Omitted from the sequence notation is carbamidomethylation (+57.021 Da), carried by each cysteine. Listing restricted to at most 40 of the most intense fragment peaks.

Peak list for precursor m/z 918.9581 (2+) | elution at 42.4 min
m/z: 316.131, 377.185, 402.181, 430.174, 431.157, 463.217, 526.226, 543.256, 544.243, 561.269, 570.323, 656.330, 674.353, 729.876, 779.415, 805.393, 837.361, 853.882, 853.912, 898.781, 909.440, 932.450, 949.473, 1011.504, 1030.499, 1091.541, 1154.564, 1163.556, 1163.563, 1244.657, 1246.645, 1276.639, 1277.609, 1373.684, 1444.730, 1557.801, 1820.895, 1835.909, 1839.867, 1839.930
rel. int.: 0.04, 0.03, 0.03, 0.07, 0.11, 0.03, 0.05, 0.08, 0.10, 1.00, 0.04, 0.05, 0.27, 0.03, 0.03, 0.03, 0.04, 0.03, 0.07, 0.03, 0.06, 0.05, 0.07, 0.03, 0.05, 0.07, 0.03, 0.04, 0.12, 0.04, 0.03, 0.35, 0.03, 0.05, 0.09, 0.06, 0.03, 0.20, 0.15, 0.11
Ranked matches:
- INVKDDYTDVLPSMNL 90%
Modified residues: none; Precursor error: +2.2 ppm; Share of listed intensity explained: 55%; Cleavages seen: 6 of 15; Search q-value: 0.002; From protein: TonB-dependent receptor (CCNA_01830, A0A0H3CAE7); Location: 628-643; Observed mass: 1835.902 Da; Residues whose order the peaks leave open: I1-N2, V3-D5, D6-V10, M14-L16
Peak assignments: 377.185 (y3) | 561.269 (y5) | 674.353 (y6) | 805.393 (y14^2+) | 570.323 (b5) | 1163.556 (b10) | 1276.639 (b11) | 1373.684 (b12) | 543.256 (y5-H2O) | 544.243 (y5-NH3) | 316.131 (internal PSM) | 430.174 (internal PSMN)

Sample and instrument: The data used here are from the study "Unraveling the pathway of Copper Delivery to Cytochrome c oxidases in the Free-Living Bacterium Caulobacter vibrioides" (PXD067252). organism=Caulobacter vibrioides NA1000. Sample conditions: strain: NA1000; material: whole cells. Digestion enzyme: trypsin. What were the spectra measured on? timsTOF Pro.